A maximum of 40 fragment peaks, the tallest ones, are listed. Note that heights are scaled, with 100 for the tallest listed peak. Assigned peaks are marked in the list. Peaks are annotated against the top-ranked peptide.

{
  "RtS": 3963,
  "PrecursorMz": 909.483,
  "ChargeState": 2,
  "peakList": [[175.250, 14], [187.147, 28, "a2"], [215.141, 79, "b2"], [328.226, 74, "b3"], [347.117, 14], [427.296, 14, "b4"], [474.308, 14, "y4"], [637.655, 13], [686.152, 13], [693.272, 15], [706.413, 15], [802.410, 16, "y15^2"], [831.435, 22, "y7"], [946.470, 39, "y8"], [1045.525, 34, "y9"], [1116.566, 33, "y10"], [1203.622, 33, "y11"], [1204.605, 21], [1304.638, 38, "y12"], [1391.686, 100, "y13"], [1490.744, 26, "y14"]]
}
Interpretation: TLLVSTSAVDNNEAQKK
Match probability: 0.99
Alternatives: none close
Modified residues: none; Calculated mass: 1816.9531 Da; Cleavages seen: 10 of 16; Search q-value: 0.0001; Protein: RNA-binding protein 26 (RBM26, Q5T8P6); Residues: 710-726; Measured neutral mass: 1816.951 Da; Residues the ladder does not order: T1-L2, N11-E13, A14-K17

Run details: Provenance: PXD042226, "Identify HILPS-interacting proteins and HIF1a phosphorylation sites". The biological source of the sample is Homo sapiens. Digestion of the proteins employed trypsin. The measurements used Q Exactive as the mass spectrometer and HCD for fragmentation.